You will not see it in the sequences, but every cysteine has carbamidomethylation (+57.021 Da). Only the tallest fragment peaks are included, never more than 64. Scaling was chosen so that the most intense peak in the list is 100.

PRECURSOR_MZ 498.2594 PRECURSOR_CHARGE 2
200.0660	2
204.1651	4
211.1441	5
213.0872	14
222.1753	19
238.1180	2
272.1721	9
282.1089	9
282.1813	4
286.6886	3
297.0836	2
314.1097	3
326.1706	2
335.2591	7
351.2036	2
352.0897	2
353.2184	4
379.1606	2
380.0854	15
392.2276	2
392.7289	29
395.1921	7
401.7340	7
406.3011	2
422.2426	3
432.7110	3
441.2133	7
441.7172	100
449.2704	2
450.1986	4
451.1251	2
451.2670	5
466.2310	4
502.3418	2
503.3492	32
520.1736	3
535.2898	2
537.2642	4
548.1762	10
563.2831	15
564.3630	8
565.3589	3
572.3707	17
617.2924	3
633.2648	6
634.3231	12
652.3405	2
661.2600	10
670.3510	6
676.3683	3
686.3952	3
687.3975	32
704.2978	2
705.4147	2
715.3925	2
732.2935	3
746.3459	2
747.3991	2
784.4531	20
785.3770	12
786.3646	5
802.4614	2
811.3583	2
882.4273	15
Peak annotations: 222.1753 y2 +AK(+4); 335.2591 y3 +L; 406.3011 y4 +A; 503.3492 y5 +P; 670.3510 y6 +S(ph); 785.3770 y7 +D; 882.4273 y8 +P; 441.7172 y8^2+; 211.1441 b2 +LP; 326.1706 b3 +D; 661.2600 b6 +S(ph)PA; 204.1651 y2-H2O; 572.3707 y6-H3PO4; 652.3405 y6-H2O; 286.6886 y6-H3PO4^2+; 687.3975 y7-H3PO4; 784.4531 y8-H3PO4; 392.7289 y8-H3PO4^2+; 432.7110 y8-H2O^2+; 395.1921 b4-H3PO4; 563.2831 b6-H3PO4; 676.3683 b7-H3PO4; 747.3991 b8-H3PO4; 633.2648 a6; 449.2704 parent-H3PO4^2+; 213.0872 internal PD; 282.1813 internal PAL; 353.2184 internal PALA; 380.0854 internal PDS(ph); 451.1251 internal DS(ph)PA; 548.1762 internal PDS(ph)PA
Proposed sequence: LPDS(ph)PALAK(+4), probability 0.99
Elemental formula: C41H67[2H]4N10O16P; Calculated monoisotopic mass: 994.5038 Da; Mass error: +0.4 ppm; Backbone bonds with an ion: 7 of 8; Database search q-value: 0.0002; Taxon: Homo sapiens

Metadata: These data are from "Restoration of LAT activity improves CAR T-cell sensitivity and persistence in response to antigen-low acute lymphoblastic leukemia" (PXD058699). Species of origin: Homo sapiens. Recorded for this sample: strain: Jurkat (CD22BBz CAR clone) co-incubated with NALM6; material: cells; time: 15 min co-incubation; extract: phosphopeptides (TiO2 and Fe-NTA enrichment); fraction: high pH fraction 6. Enzymatic digestion was performed using trypsin. Instrument and fragmentation method: Q Exactive HF-X, HCD.